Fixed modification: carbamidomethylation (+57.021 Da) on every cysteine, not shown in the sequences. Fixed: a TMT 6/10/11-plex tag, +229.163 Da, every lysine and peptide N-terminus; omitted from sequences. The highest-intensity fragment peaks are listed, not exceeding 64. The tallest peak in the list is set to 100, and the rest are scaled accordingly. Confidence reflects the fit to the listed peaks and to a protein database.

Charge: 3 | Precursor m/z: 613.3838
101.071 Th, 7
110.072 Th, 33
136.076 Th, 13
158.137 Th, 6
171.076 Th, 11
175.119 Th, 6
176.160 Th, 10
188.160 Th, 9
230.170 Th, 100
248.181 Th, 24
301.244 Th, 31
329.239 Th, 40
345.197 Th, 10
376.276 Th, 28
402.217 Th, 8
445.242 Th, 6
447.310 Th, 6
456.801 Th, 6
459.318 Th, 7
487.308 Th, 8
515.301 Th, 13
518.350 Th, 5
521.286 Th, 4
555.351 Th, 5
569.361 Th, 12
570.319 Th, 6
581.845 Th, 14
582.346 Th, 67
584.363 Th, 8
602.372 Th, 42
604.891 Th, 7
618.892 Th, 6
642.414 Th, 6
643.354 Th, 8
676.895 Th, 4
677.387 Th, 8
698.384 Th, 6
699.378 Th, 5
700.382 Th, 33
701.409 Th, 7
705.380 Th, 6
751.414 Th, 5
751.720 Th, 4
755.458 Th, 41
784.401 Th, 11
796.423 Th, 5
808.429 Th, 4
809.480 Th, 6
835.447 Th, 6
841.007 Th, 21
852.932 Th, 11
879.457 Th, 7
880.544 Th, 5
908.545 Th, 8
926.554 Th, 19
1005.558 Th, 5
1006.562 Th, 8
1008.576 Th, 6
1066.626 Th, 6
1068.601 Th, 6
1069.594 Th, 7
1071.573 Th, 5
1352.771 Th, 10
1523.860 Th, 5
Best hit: VPEKPQVPEK 0.99
Chemical formula: C76[13C]12H147N16[15N]3O22
Theoretical neutral mass: 1837.1282 Da
Mass error: +0.8 ppm
Explained intensity: 43%
Bonds covered: 6 of 9
Source protein: Titin (TTN, Q8WZ42)
Species: Homo sapiens
Fragment ions: whole tag (230.170), y3 (602.372), y9 2+ (755.458), b1 (329.239), a1 (301.244), y1 (376.276), y6 (926.554), b6 2+ (569.361), y3-H2O (584.363), y2-H2O (487.308), y6-H2O (908.545), imm Q (101.071), b7 2+ (618.892), y7 2+ (642.414), b4 2+ (456.801), int PEKPQ (809.480)

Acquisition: Sample species: Homo sapiens. Recorded for this sample: run type: fraction series; material: synovial tissue; mixed groups: rheumatoid arthritis pools and osteoarthritis pools; extract: high pH reversed-phase peptide fraction. Digested with trypsin. Spectra were acquired by HCD fragmentation; the instrument was Q Exactive.